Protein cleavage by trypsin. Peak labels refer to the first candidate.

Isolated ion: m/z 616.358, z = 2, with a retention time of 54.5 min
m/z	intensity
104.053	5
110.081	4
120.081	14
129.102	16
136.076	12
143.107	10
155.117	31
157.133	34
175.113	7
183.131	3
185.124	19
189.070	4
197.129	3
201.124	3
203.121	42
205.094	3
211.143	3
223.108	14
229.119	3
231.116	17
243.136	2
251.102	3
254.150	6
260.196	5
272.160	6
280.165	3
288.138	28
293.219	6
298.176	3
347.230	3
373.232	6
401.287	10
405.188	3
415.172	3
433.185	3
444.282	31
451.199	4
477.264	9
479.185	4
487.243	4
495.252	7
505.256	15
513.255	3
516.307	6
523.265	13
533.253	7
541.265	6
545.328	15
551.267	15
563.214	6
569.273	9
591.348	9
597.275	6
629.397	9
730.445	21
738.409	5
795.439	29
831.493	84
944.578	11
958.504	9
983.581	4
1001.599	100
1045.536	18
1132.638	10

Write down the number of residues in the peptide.
Number of residues: 11.

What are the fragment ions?
ion	m/z
immonium M	104.05
int. MG	189.07
int. LD-CO	201.12
a2	203.12
int. LD	229.12
b2	231.12
b3	288.14
y3	401.29
y5	629.40
y6	730.45
y7	831.49
y8	944.58
y9-H2O	983.58
y9	1001.60
y10	1132.64

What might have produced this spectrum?
VMGITTLDIIR
Chance of being right: 99%
Probable second peptide in the scan: ALSYGFFPSLK (2+), giving y2 260.20, b3 272.16, y3 347.23, y4 444.28, y5 591.35, y7 795.44, y8 958.50, y9 1045.54